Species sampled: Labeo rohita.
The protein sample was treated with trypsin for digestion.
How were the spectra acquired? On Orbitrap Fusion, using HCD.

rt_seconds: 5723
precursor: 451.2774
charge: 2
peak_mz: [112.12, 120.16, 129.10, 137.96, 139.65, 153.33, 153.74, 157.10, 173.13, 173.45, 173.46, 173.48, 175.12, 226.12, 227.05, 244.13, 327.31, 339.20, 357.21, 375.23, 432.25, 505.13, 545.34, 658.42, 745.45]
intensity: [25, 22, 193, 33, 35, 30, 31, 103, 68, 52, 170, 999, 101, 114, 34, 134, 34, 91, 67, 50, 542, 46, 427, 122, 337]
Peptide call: [Carbamyl]-LSLLGSIR, probability 0.85
PTMs: carbamylation on the N-terminus | Elemental formula: C39H72N12O12 | Theoretical neutral mass: 900.5393 Da | Share of listed intensity explained: 59% | Bond coverage: 6 of 7 | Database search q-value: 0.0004
Identified fragments: 129.10 a1; 157.10 b1; 175.12 y1; 226.12 b2-H2O; 244.13 b2; 339.20 b3-H2O; 357.21 b3; 375.23 y3; 432.25 y4; 545.34 y5; 658.42 y6; 745.45 y7